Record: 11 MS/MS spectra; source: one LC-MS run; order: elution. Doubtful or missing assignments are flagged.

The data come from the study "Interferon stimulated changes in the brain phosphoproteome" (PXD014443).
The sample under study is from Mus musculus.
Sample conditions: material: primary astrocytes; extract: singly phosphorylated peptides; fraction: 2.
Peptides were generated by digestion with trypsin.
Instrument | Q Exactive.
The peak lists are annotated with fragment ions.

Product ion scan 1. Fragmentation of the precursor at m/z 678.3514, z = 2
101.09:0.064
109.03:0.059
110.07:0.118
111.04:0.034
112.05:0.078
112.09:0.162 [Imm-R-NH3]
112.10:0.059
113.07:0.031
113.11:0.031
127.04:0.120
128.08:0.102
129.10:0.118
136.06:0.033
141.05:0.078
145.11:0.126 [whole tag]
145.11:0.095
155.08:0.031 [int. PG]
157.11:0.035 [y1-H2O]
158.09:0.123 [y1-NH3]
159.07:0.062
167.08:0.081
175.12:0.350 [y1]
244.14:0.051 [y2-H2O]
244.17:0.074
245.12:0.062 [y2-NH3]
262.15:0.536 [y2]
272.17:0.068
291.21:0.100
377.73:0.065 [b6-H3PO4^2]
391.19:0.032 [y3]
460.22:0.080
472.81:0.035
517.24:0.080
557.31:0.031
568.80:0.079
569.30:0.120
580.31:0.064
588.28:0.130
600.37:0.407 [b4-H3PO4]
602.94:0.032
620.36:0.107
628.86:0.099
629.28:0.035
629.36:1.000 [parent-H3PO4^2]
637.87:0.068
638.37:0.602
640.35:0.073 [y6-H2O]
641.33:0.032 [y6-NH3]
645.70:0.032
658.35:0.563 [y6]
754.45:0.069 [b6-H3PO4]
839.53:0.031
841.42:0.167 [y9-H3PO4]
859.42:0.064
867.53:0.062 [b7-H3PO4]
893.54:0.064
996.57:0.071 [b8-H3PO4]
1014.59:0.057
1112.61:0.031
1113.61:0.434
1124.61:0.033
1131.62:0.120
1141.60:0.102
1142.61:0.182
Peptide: (itraq4)-K(itraq4)GGS(ph)PGLESR
Estimated confidence: almost certain
Also possible: none in contention

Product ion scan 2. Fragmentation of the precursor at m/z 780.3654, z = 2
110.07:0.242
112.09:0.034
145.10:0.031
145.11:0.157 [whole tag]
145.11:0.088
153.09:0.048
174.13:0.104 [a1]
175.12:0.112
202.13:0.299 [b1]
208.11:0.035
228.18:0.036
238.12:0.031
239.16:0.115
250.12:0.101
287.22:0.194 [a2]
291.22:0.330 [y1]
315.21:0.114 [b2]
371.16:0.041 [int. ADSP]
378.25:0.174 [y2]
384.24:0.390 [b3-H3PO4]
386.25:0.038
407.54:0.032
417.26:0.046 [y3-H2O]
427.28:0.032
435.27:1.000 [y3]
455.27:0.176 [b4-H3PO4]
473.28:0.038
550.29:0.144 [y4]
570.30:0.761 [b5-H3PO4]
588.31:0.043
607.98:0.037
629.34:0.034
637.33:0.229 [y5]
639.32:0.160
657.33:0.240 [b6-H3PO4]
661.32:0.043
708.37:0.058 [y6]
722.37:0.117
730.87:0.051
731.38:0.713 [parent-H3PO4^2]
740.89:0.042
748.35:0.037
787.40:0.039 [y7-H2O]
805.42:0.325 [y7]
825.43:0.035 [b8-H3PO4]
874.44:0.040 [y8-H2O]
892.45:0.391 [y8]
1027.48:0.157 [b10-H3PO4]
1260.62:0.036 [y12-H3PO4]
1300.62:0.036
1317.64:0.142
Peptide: (itraq4)-GLS(ph)ADSPASDGSK(itraq4)
Estimated confidence: highly likely
Also possible: (itraq4)-GLSADS(ph)PASDGSK(itraq4), less likely

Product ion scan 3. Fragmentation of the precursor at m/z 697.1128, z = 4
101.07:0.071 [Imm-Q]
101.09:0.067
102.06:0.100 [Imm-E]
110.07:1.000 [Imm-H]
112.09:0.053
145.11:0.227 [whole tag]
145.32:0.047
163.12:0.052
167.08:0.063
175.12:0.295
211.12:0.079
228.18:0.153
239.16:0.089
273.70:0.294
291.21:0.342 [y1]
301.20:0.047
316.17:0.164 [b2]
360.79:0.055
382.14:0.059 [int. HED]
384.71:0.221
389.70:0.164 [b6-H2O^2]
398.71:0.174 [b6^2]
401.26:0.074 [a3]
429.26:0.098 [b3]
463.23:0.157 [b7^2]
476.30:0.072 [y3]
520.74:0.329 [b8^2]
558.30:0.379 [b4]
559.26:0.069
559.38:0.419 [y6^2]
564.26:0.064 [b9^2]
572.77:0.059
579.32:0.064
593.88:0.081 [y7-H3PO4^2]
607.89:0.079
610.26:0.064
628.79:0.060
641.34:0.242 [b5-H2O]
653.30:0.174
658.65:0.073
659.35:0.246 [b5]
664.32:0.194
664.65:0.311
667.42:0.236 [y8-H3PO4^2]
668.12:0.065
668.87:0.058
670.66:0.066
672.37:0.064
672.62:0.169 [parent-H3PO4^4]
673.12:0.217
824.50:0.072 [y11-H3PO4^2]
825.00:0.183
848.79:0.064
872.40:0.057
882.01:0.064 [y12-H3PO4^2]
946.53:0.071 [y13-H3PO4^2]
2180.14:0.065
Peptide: (itraq4)-GNLETHEDSQVFS(ph)PK(itraq4)K(itraq4)GQK(itraq4)
Estimated confidence: almost certain
Also possible: none in contention

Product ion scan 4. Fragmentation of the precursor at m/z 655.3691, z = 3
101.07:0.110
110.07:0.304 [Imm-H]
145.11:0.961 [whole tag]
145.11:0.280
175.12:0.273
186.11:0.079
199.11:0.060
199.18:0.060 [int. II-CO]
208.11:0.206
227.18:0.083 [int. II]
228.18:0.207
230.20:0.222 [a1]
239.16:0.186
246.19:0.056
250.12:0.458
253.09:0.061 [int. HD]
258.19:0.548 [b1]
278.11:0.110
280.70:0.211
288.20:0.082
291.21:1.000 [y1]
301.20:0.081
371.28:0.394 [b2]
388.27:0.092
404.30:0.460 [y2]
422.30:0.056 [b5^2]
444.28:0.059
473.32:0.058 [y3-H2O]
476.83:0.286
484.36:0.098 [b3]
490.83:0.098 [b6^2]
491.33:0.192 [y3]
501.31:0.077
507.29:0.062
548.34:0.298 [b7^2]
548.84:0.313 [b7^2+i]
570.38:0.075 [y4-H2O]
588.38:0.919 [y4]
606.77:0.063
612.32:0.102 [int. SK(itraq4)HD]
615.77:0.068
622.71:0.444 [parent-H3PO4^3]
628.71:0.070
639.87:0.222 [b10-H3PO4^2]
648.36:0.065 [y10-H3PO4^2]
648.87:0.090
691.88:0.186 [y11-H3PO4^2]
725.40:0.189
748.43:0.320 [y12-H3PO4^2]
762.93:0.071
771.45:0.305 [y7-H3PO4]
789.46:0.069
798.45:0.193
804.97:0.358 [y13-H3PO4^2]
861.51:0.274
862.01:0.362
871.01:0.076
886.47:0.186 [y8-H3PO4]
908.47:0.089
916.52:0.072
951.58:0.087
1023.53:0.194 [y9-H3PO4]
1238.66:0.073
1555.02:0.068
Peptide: (itraq4)-IIISK(itraq4)HDGGS(ph)PSIK(itraq4)
Estimated confidence: almost certain
Also possible: none in contention

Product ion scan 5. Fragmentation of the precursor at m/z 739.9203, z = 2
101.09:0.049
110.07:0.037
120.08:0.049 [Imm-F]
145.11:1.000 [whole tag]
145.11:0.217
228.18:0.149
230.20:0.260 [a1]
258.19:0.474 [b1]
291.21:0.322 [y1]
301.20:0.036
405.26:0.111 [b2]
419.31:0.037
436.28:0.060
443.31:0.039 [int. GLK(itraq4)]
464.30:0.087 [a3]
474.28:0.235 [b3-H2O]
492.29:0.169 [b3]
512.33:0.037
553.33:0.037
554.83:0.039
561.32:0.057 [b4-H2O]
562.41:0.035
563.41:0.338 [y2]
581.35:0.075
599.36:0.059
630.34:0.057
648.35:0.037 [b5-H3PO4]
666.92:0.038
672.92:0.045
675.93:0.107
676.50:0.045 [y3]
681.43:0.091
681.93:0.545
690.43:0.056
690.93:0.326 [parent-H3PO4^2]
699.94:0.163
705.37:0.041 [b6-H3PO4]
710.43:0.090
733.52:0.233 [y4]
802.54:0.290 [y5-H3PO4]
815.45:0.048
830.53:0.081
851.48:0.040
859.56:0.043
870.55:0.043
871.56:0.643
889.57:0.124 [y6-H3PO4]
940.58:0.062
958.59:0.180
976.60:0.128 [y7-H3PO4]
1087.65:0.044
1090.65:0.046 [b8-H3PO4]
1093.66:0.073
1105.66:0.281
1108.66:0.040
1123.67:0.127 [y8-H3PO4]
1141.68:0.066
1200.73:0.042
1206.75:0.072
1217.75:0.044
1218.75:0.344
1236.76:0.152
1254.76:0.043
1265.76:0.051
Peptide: (itraq4)-LFSSS(ph)GLK(itraq4)K(itraq4)
Estimated confidence: highly likely
Also possible: (itraq4)-LFSS(ph)SGLK(itraq4)K(itraq4), less likely

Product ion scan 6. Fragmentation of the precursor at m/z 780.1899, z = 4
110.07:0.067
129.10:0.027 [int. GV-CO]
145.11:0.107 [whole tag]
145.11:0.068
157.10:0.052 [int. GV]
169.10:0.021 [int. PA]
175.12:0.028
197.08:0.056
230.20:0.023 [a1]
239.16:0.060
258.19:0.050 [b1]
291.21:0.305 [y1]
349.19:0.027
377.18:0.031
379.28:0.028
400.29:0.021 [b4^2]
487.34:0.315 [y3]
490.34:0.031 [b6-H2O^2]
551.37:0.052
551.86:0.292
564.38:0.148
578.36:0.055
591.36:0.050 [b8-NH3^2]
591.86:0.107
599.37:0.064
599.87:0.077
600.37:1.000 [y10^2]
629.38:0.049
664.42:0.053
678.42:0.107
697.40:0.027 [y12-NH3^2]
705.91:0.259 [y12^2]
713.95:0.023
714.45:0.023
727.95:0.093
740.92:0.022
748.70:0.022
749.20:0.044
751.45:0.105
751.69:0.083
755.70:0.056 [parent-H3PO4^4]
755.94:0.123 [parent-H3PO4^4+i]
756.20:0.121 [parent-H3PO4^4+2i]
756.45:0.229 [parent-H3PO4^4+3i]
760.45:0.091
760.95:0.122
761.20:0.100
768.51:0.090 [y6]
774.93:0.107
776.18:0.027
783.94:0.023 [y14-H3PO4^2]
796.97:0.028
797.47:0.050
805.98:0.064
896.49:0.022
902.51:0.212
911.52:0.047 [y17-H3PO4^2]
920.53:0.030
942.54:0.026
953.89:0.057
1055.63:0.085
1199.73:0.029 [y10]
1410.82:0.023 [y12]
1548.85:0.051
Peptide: (itraq4)-ILK(itraq4)RPTSNGVVSS(ph)PNSTSRPALPVK(itraq4)
Estimated confidence: more likely than not
Also possible: (itraq4)-ILK(itraq4)RPTSNGVVS(ph)SPNSTSRPALPVK(itraq4), less likely

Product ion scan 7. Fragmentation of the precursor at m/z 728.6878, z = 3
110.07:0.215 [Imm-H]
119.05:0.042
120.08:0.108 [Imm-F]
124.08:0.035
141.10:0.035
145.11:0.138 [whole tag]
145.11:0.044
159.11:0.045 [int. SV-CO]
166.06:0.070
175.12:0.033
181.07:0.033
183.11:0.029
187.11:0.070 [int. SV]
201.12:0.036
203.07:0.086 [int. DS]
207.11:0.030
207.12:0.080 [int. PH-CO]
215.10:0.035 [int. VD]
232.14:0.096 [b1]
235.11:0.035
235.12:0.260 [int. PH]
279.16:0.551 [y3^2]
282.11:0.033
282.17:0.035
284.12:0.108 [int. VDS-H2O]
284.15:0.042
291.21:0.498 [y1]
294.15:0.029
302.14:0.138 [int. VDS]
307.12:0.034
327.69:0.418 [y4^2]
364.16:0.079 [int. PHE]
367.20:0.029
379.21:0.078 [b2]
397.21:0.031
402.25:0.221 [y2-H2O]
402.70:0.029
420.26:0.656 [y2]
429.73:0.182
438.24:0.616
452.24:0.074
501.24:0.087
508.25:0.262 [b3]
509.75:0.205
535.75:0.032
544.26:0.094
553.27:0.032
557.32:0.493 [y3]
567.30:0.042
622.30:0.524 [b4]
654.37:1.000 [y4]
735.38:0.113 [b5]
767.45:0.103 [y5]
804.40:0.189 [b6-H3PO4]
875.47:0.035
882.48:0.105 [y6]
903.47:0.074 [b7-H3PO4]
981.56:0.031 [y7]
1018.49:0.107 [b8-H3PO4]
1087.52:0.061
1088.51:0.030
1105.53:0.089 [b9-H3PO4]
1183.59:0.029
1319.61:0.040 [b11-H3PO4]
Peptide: (itraq4)-SFENIS(ph)VDSVDLPHEK(itraq4)
Estimated confidence: almost certain
Also possible: none in contention

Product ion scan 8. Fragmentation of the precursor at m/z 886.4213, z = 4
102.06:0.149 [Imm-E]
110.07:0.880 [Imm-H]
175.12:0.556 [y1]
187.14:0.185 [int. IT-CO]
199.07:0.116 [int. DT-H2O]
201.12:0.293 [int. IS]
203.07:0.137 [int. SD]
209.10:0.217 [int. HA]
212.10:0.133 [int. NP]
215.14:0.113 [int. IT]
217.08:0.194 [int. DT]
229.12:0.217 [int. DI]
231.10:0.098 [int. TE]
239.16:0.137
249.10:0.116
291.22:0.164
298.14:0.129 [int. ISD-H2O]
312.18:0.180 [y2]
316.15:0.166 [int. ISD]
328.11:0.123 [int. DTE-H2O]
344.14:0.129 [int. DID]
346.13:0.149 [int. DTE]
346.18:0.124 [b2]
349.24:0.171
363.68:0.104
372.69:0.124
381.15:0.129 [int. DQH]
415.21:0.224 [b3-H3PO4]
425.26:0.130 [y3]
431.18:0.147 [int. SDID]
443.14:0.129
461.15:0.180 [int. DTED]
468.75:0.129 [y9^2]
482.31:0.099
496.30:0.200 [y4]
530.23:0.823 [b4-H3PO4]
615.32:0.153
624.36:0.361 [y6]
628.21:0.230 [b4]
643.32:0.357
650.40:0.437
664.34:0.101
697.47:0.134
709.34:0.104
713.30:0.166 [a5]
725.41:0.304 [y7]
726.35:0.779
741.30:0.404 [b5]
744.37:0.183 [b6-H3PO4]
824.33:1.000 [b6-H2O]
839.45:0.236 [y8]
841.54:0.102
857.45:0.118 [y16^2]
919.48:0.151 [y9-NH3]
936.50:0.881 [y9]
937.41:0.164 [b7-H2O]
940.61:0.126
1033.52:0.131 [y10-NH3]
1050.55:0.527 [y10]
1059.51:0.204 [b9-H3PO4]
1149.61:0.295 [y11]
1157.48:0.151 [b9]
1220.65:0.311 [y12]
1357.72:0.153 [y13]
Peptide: (itraq4)-SNS(ph)DITISDIDTEDVLDQHAVNPNTGAALHR
Estimated confidence: highly likely
Also possible: none in contention

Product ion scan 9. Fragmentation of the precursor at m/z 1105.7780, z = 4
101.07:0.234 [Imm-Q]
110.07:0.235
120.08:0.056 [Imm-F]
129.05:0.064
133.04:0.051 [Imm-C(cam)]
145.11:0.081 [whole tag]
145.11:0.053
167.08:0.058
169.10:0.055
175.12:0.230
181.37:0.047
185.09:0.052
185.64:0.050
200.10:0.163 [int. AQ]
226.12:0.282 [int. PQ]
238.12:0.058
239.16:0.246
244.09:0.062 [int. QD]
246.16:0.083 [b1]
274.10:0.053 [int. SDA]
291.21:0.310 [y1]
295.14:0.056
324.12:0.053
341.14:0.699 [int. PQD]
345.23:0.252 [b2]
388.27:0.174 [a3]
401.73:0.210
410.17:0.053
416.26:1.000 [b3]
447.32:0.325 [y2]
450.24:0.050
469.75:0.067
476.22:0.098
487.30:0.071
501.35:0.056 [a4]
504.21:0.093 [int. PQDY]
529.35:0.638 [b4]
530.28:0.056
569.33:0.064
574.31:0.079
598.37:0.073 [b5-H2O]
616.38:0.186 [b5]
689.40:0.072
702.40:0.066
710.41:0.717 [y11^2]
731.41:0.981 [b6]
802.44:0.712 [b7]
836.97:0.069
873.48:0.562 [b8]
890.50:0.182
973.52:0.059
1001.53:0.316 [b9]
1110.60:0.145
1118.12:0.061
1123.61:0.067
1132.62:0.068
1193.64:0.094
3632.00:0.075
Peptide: (itraq4)-TVAISDAAQLPQDYC(cam)TT(ph)PGGTLFSTT(ph)PGGTRIIYDRK(itraq4)
Estimated confidence: less likely
Also possible: (itraq4)-TVAISDAAQLPQDY(ph)C(cam)TT(ph)PGGTLFSTTPGGTRIIYDRK(itraq4), less likely; (itraq4)-TVAISDAAQLPQDYC(cam)T(ph)T(ph)PGGTLFSTTPGGTRIIYDRK(itraq4), less likely; (itraq4)-TVAISDAAQLPQDYC(cam)TT(ph)PGGTLFS(ph)TTPGGTRIIYDRK(itraq4), less likely

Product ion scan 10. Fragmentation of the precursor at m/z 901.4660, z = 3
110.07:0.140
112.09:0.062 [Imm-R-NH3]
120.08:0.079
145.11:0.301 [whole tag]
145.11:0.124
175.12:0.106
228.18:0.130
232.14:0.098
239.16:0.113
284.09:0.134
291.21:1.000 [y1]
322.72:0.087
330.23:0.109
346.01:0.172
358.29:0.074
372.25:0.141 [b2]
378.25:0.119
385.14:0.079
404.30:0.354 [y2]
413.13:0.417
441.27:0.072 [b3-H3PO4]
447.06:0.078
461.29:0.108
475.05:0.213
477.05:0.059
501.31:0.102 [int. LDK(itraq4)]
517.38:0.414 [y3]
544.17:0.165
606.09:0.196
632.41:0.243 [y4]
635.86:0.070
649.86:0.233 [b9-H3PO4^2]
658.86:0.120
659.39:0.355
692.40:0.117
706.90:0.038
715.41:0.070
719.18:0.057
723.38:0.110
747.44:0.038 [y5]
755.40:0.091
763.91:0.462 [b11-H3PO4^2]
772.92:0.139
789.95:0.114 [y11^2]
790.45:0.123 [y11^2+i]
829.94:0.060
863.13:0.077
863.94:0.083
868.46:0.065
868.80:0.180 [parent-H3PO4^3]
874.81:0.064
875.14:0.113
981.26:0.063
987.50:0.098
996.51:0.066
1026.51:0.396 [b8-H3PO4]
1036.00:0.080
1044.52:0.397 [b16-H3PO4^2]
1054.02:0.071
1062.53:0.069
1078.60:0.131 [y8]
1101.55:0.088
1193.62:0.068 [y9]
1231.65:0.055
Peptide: (itraq4)-ARS(ph)NENLDK(itraq4)IDMSLDDIIK(itraq4)
Estimated confidence: almost certain
Also possible: none in contention

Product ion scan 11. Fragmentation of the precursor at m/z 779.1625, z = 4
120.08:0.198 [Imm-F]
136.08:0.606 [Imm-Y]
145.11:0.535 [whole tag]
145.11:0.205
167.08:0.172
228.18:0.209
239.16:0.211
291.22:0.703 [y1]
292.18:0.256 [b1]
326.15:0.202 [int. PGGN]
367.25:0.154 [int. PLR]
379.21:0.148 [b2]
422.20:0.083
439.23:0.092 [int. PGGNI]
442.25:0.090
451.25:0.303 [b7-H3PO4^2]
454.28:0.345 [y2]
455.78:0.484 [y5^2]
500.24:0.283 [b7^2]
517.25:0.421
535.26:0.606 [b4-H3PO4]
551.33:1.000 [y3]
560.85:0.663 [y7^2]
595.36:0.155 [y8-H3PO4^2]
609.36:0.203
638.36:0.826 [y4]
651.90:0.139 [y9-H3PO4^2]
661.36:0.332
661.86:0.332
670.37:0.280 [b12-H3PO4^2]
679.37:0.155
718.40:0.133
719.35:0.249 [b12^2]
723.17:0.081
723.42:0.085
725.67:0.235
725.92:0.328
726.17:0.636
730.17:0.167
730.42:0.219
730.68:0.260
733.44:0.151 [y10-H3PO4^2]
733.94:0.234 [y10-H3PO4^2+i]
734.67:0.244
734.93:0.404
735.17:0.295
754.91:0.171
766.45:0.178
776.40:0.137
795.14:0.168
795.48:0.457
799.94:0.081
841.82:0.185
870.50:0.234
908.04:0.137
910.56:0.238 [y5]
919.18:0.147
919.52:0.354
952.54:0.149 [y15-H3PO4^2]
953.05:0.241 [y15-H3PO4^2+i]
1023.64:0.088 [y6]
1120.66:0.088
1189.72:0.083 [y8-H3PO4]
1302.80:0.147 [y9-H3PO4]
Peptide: (itraq4)-FSSS(ph)PLRIPGGNIYIS(ph)PLK(itraq4)SPYK(itraq4)
Estimated confidence: more likely than not
Also possible: (itraq4)-FSS(ph)SPLRIPGGNIYIS(ph)PLK(itraq4)SPYK(itraq4), less likely